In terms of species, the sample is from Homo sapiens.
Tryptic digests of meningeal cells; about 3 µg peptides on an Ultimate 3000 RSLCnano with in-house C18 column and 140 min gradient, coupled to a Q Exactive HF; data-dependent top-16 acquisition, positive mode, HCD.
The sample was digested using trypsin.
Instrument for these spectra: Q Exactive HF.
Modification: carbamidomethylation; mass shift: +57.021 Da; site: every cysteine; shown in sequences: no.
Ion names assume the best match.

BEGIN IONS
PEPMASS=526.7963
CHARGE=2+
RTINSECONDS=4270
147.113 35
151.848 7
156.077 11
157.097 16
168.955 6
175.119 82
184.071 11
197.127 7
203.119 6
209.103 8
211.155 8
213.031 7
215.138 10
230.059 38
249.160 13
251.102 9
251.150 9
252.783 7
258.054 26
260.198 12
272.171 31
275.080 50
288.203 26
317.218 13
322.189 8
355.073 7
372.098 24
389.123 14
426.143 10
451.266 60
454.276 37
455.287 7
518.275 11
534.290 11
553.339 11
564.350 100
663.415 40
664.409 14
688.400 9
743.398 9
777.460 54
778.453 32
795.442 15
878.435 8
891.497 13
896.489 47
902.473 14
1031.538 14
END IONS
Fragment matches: 175.119 y1 | 288.203 y2 | 451.266 y3 | 795.442 y6 | 896.489 y7 | 518.275 prec-NH3(2+) | 534.290 int(KEYL)
Possible identities:
1. RTSKEYLR | 95%
Monoisotopic mass: 1051.5774 Da
Precursor mass error: +0.6 ppm
Explained intensity: 25%
From protein: Protein CFAP20DC (CFAP20DC, Q6ZVT6)
Species: Homo sapiens
Residues the ladder does not order: S3-E5